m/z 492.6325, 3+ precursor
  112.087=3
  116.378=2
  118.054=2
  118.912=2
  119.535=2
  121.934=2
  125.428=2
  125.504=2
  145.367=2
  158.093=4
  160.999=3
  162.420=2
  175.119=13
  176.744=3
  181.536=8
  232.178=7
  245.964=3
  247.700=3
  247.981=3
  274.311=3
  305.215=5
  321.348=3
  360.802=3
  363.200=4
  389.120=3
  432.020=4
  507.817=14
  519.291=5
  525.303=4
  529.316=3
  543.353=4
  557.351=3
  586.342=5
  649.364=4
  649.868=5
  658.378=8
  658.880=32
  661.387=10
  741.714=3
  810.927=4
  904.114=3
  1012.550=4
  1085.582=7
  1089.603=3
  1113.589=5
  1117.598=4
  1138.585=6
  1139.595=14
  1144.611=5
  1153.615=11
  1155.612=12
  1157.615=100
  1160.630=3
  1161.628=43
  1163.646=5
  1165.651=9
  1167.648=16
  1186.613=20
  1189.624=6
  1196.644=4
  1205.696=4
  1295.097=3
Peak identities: 112.087 imm R-NH3; 158.093 y1-NH3; 175.119 y1; 305.215 tag ion; 363.200 y3; 507.817 b4^2+; 519.291 y5; 525.303 b2; 557.351 b5^2+
Call: [TMTpro]-GYK[TMTpro]GVTSR (90%)
Modified residues: a TMTpro tag on the N-terminus and a TMTpro tag on K3
Molecular formula: C53[13C]14H112N14[15N]4O18
Precursor mass error: +0.2 ppm
Bond coverage: 5 of 7
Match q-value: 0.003
From protein: Large ribosomal subunit protein uL3 (Rpl3, P27659)
Residues: 227-234
Measured neutral mass: 1474.876 Da
Residues whose order the peaks leave open: G1-Y2, T6-S7

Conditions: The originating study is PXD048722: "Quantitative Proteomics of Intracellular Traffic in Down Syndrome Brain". Sample: Mus musculus. Sample conditions: strain: Ts65Dn x B6C3F1 offspring; material: cerebral cortex synaptic fraction; extract: Triton-insoluble synaptic fraction. enzyme=trypsin. Analysis was carried out on Orbitrap Fusion.